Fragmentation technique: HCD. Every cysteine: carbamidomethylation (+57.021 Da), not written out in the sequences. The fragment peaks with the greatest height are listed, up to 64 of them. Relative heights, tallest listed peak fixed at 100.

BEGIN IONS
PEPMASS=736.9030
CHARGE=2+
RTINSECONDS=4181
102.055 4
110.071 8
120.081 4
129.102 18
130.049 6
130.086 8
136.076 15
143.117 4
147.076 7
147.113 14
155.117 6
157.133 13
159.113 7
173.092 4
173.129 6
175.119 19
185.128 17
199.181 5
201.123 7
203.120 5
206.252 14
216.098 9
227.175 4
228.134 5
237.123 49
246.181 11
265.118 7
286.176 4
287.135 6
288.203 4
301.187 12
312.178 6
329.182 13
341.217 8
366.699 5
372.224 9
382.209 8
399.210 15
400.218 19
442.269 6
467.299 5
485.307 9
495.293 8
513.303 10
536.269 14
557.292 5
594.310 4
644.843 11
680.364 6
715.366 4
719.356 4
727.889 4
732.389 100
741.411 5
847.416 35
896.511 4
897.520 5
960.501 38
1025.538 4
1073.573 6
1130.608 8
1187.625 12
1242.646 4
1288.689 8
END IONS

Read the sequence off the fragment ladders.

The precursor's neutral mass is 1471.791 Da, given m/z 736.9030 and charge 2+.

Starting from water plus a proton (19.018), the y series reads from the C-terminus:
y1 175.119: +156.101 = R
y2 312.178: +137.059 = H
y3 399.210: +87.032 = S
y4 536.269: +137.059 = H
y6 732.389: +196.120 = possibly P + V
y7 847.416: +115.027 = D
y8 960.501: +113.085 = L/I
y9 1073.573: +113.072 = L/I
y10 1130.608: +57.035 = G
y11 1187.625: +57.017 = G
y12 1288.689: +101.064 = T
Delta (MH+ - last y): 184.11 = possibly A + L/I

b ions, from the N-terminus, starting at a proton (1.007):
b2 185.128: +184.121 = possibly A + L/I
b3 286.176: +101.048 = T
b(n) 400.218: +114.042 = perhaps N, or G + G
b(n) 513.303: +113.085 = L/I
b(n) 741.411: +228.108 = possibly D + L/I, or E + V, or M + P

Reading, N- to C-terminus: {184.121}TGGLLD{196.120}HSHR (unresolved stretches are given as masses). Each L may be isoleucine.

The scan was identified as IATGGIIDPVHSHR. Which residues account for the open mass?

IA weighs 184.121, for the gap of 184.121.
PV weighs 196.121, for the gap of 196.120.
The peptide's calculated mass is 1471.790 Da.

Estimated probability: 99%
Labelled peaks:
| m/z | ion |
|---|---|
| 175.119 | y1 |
| 312.178 | y2 |
| 399.210 | y3 |
| 536.269 | y4 |
| 732.389 | y6 |
| 847.416 | y7 |
| 960.501 | y8 |
| 1073.573 | y9 |
| 1130.608 | y10 |
| 1187.625 | y11 |
| 1288.689 | y12 |
| 644.843 | y12^2 |
| 680.364 | y13^2 |
| 185.128 | b2 |
| 286.176 | b3 |
| 400.218 | b5 |
| 513.303 | b6 |
| 741.411 | b8 |
| 715.366 | y6-NH3 |
| 557.292 | y10-NH3^2 |
| 382.209 | b5-H2O |
| 495.293 | b6-H2O |
| 157.133 | a2 |
| 372.224 | a5 |
| 485.307 | a6 |
| 727.889 | p-H2O^2 |
| 173.092 | int(AT) |
| 199.181 | int(II-CO) |
| 216.098 | int(TGG) |
| 227.175 | int(II) |
| 228.134 | int(GGI) |
| 287.135 | int(ATGG) |
| 329.182 | int(TGGI) |
| 341.217 | int(GGII) |
| 110.071 | immonium H |